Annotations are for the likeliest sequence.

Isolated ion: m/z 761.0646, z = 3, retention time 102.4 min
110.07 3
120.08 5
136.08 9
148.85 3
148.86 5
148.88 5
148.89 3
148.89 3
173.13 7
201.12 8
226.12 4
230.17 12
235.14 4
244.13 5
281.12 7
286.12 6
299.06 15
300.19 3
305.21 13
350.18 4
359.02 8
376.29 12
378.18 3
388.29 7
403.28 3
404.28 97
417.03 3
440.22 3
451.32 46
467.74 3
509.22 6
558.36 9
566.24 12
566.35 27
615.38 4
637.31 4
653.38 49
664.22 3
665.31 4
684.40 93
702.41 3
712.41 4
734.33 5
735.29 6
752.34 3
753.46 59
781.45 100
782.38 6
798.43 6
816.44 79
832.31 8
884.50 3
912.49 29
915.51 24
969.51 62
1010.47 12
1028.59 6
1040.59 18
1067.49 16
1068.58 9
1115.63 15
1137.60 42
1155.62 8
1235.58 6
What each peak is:
mz,ion
136.08,immonium Y
173.13,SL-CO internal
201.12,SL internal
226.12,GVS-H2O internal
244.13,GVS internal
286.12,PMG internal
300.19,VSL internal
305.21,tag ion
376.29,a1
404.28,b1
451.32,y1
558.36,b3
566.35,y2
615.38,b4
653.38,y3
684.40,b5-H3PO4
781.45,b6-H3PO4
782.38,b5
798.43,y4-H2O
816.44,y4
912.49,b7-H3PO4
915.51,y5
969.51,b8-H3PO4
1010.47,b7
1028.59,y6
1067.49,b8
1068.58,b9-H3PO4
1115.63,y7
1155.62,b10-H3PO4
1235.58,b10-H2O
Peptide call: (+304.21)-VPGGS(+79.97)PMGVSLVYSDK(+304.21), probability 99%
PTMs: a TMTpro tag on the N-terminus, phosphorylation on S5 and a TMTpro tag on K16
Calculated monoisotopic mass: 2280.1722 Da
Explained intensity: 73%
Bond coverage: 13 of 15
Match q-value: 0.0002
From protein: Protein capicua homolog (Cic, Q924A2)
Residues: 1621-1636

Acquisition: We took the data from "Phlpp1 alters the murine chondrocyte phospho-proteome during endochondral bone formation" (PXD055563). Sample: Mus musculus. Cell lysis in SDS/TEAB, S-trap trypsin digestion, TMTpro labelling, basic pH fractionation into 12 concatenated fractions; part analysed as total proteome, rest Fe-NTA phosphopeptide enriched; nanoLC C18 120 min gradient, Orbitrap Eclipse DDA. Sample conditions: material: chondrocytes; extract: phosphopeptide enriched (Fe-NTA); fraction: 04. Protease: trypsin.